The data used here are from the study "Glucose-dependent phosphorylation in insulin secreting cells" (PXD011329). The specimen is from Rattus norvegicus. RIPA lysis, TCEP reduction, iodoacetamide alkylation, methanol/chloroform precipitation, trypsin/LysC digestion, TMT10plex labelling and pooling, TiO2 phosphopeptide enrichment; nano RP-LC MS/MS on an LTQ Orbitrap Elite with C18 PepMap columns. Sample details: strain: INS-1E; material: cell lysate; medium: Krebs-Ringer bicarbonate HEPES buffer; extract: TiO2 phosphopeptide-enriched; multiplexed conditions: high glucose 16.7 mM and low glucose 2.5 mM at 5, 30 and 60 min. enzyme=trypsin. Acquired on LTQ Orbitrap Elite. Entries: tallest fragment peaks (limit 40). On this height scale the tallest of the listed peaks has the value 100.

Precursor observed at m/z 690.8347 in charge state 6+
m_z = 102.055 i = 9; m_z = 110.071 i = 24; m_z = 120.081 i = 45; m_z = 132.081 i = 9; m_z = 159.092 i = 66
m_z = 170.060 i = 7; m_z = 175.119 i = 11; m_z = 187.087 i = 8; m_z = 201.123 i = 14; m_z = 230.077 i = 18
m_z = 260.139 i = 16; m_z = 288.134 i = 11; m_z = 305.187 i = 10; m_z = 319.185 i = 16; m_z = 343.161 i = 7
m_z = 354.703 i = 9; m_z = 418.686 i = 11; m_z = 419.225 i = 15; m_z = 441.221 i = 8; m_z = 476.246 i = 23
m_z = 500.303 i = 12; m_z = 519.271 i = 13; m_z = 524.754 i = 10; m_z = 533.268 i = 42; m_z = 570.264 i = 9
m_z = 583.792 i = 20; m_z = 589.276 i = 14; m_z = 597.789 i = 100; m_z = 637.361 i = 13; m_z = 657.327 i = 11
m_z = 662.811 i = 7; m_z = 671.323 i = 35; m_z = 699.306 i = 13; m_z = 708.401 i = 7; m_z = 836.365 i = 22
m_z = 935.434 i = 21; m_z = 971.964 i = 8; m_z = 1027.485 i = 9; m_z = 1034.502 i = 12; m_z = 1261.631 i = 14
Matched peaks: 175.119 (y1 +R) | 441.221 (y3 +HE) | 570.264 (y4 +E) | 699.306 (y5 +E) | 836.365 (y6 +H) | 418.686 (y6++) | 935.434 (y7 +V) | 1034.502 (y8 +V) | 1261.631 (y10 +NL) | 971.964 (y16++) | 500.303 (b3 +[+229.1629]-AQA) | 637.361 (b4 +H) | 319.185 (b4++) | 708.401 (b5 +A) | 354.703 (b5++) | 419.225 (b6++ +E) | 476.246 (b7++ +N) | 533.268 (b8++ +N) | 597.789 (b9++ +E) | 671.323 (b10++ +F) | 1027.485 (y17-NH3++) | 524.754 (b8-NH3++) | 589.276 (b9-NH3++) | 662.811 (b10-NH3++) | 201.123 (internal-VT) | 230.077 (internal-ND) | 260.139 (internal-TW-CO) | 288.134 (internal-TW) | 343.161 (internal-NDI) | 102.055 (imm E) | 110.071 (imm H) | 120.081 (imm F) | 159.092 (imm W)
Best match: [+229.1629]-AQAHAENNEFVTWNDIQAC[+57.0215]VDHVNLVVHEEHER
Estimated probability: 0.99
Modified residues: a TMT 6/10/11-plex tag on the N-terminus and carbamidomethylation on C19
Calculated mass: 4138.9507 Da
Share of listed intensity explained: 89%
Cleavages seen: 17 of 32
From protein: IQ motif containing GTPase activating protein 1 (Iqgap1, A0A8I6AJK7)
Taxon: Rattus norvegicus
Measured neutral mass: 4138.965 Da
Residues whose order the peaks leave open: A1-A3, V11-Q17, A18-V23, N24-L25, H31-E32